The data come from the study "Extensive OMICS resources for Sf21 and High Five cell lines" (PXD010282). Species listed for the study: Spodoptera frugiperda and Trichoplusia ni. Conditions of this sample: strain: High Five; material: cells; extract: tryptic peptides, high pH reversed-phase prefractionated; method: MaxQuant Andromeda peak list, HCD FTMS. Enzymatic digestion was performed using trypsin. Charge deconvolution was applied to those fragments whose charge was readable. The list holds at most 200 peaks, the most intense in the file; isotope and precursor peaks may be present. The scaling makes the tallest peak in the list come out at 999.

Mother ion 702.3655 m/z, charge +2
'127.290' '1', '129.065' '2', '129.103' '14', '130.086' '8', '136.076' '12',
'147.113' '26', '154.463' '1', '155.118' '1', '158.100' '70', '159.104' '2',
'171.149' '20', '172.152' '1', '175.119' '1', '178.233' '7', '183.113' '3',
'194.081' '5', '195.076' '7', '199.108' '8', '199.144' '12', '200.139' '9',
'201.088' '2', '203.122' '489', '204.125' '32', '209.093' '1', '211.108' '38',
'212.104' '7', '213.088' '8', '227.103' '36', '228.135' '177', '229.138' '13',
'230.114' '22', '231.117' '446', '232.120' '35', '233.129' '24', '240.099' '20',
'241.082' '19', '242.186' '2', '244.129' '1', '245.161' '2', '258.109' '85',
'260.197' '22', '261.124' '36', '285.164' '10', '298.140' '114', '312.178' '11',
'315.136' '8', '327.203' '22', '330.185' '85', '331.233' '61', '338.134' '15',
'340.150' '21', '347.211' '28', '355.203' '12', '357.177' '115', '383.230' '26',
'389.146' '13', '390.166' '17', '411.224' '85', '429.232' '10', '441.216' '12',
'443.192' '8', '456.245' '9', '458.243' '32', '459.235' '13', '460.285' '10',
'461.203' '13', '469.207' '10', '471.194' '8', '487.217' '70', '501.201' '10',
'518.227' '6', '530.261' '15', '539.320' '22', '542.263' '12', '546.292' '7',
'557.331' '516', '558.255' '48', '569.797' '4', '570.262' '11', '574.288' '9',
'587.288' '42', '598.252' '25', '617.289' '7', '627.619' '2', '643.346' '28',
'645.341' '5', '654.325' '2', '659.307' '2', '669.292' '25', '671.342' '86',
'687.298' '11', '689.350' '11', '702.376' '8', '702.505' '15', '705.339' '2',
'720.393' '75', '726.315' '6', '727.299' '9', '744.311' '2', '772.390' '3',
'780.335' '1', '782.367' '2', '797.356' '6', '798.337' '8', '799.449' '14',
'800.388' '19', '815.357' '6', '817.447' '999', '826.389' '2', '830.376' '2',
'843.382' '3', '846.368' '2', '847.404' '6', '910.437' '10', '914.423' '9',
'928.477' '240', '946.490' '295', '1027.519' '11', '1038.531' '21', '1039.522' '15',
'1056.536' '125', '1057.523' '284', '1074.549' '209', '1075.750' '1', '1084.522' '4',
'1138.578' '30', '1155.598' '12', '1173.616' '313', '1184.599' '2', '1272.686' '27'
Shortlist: {"MVVQEPYPEALK": "almost certain"}
Mods: none; Chemical formula: C64H102N14O19S; Monoisotopic mass: 1402.7166 Da; Intensity explained: 88%; Taxon: Trichoplusia ni; Neutral mass: 1402.716 Da
Marked peaks:
147.113	y1
260.197	y2
331.233	y3
557.331	y5
720.393	y6
817.447	y7
946.490	y8
1074.549	y9
1173.616	y10
1272.686	y11
231.117	b2
330.185	b3
458.243	b4
587.288	b5
847.404	b7
129.103	y1-H2O
130.086	y1-NH3
242.186	y2-H2O
539.320	y5-H2O
928.477	y8-H2O
1056.536	y9-H2O
1057.523	y9-NH3
1155.598	y10-H2O
312.178	b3-H2O
441.216	b4-NH3
570.262	b5-NH3
830.376	b7-NH3
203.122	a2
171.149	VV-CO internal
199.108	EP-CO internal
199.144	VV internal
200.139	VQ-CO internal
201.088	EA internal
209.093	EP-H2O internal
227.103	EP internal
228.135	VQ internal
230.114	QE-CO internal
233.129	PY-CO internal
240.099	QE-H2O internal
258.109	QE internal
261.124	PY internal
298.140	PEA internal
327.203	VVQ internal
357.177	VQE internal
390.166	EPY internal
411.224	PEAL internal
456.245	VVQE internal
461.203	YPEA internal
487.217	EPYP internal
518.227	QEPY internal
558.255	PYPEA internal
671.342	PYPEAL internal
136.076	Imm-Y
172.152	VV-CO internal M+1
204.125	a2 M+1
229.138	VQ internal M+1
232.120	b2 M+1